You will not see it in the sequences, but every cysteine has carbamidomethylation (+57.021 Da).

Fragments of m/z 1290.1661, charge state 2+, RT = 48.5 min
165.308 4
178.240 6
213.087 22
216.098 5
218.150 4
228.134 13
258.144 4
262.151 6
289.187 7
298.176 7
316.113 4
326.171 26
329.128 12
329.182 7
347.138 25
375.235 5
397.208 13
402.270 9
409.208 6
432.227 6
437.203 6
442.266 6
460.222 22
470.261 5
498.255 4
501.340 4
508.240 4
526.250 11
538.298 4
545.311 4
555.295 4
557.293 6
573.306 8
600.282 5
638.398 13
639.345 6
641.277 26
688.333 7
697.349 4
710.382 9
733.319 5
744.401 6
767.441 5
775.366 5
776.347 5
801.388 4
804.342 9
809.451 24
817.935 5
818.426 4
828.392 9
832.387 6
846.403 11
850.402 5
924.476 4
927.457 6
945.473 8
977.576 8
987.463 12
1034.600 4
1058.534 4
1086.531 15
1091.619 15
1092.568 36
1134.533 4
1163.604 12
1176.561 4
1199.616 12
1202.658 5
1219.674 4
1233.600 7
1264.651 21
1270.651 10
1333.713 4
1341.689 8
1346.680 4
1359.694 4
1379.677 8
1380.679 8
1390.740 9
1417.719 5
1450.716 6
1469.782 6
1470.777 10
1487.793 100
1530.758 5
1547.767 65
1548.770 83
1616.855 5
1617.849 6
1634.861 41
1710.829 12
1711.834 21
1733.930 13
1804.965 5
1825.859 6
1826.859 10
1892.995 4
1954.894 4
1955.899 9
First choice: MSQLLDSAVFPGNQGGPLEHVIAAK
Confidence: 99%
Modifications: none | Molecular formula: C114H183N31O35S | Monoisotopic mass: 2578.3214 Da | Cleavages seen: 20 of 24 | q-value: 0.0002 | Precursor neutral mass: 2578.318 Da | Residues the ladder does not order: M1-Q3, P17-L18, A24-K25
Identified fragments:
| m/z | ion |
|---|---|
| 218.150 | y2 |
| 258.144 | internal SAV |
| 289.187 | y3 |
| 329.128 | b3-H2O |
| 329.182 | internal SQL |
| 347.138 | b3 |
| 397.208 | internal GPLE |
| 402.270 | y4 |
| 432.227 | a4 |
| 442.266 | internal SQLL |
| 460.222 | b4 |
| 470.261 | internal QLLD |
| 501.340 | y5 |
| 545.311 | a5 |
| 555.295 | b5-H2O |
| 573.306 | b5 |
| 638.398 | y6 |
| 688.333 | b6 |
| 744.401 | y15 2+ |
| 767.441 | y7 |
| 775.366 | b7 |
| 817.935 | y16 2+ |
| 828.392 | b8-H2O |
| 846.403 | b8 |
| 927.457 | b9-H2O |
| 945.473 | b9 |
| 977.576 | y9 |
| 1034.600 | y10 |
| 1091.619 | y11 |
| 1202.658 | y12-NH3 |
| 1219.674 | y12 |
| 1333.713 | y13 |
| 1390.740 | y14 |
| 1469.782 | y15-H2O |
| 1470.777 | y15-NH3 |
| 1487.793 | y15 |
| 1616.855 | y16-H2O |
| 1617.849 | y16-NH3 |
| 1634.861 | y16 |
| 1733.930 | y17 |
| 1804.965 | y18 |

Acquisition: This one is from Prevotella intermedia ATCC 25611 = DSM 20706. Experimental condition: strain: ATCC 25611; medium: brain-heart infusion and tryptic soy broth with hemin, vitamin K and cysteine; time: 24 h growth. Proteins were digested with trypsin. The fragmentation method was HCD, and the measurements were made on Orbitrap Fusion Lumos.